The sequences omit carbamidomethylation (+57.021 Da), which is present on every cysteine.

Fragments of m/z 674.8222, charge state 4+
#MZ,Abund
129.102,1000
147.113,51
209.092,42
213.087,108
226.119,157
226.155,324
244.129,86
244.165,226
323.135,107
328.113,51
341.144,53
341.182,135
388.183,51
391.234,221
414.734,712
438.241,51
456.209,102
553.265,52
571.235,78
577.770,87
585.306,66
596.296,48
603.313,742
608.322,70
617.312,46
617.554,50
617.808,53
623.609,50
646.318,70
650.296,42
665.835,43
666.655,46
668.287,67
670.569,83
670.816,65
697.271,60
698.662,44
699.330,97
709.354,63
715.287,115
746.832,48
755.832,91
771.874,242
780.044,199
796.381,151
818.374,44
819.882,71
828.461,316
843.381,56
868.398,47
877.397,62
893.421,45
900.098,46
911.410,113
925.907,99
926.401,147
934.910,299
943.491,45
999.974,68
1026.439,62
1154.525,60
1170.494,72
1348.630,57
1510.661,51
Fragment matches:
147.11,y1+
244.17,y2+
391.23,y3+
603.31,y5+
828.46,y7+
414.73,y7++
943.49,y8+
608.32,y11++
665.84,y12++
771.87,y14++
666.66,y18+++
709.35,y19+++
780.04,y21+++
617.31,y22++++
456.21,b4+
571.24,b5+
699.33,b6+
796.38,b7+
911.41,b8+
1026.44,b9+
1154.53,b10+
577.77,b10++
877.40,b16++
934.91,b17++
623.61,b17+++
698.66,b19+++
818.37,b22+++
129.10,y1-H2O+
226.16,y2-H2O+
585.31,y5-H2O+
341.14,b3-H2O+
868.40,b16-H2O++
925.91,b17-H2O++
926.40,b17-NH3++
670.57,p-NH3++++
1348.63,p++
213.09,PD internal
244.13,DK internal
328.11,PDD internal
341.18,DKP internal
388.18,DSGK internal
553.27,PDKPD internal
668.29,PDKPDD internal
670.82,p-NH3++++ isotope
Proposed peptide: DDKPDKPDDKPDDSGKDPKPDFPK (confident)
PTMs: none | Chemical formula: C116H178N30O44 | Monoisotopic mass: 2695.2613 Da | Explained intensity: 83% | Backbone bonds with an ion: 17 of 23 | From protein: Uncharacterized protein C5orf46 (C5orf46, Q6UWT4) | Residues: 24-47 | Protein's organism: Homo sapiens | Measured neutral mass: 2695.260 Da

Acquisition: Sample organism: Homo sapiens. The method of fragmentation was HCD.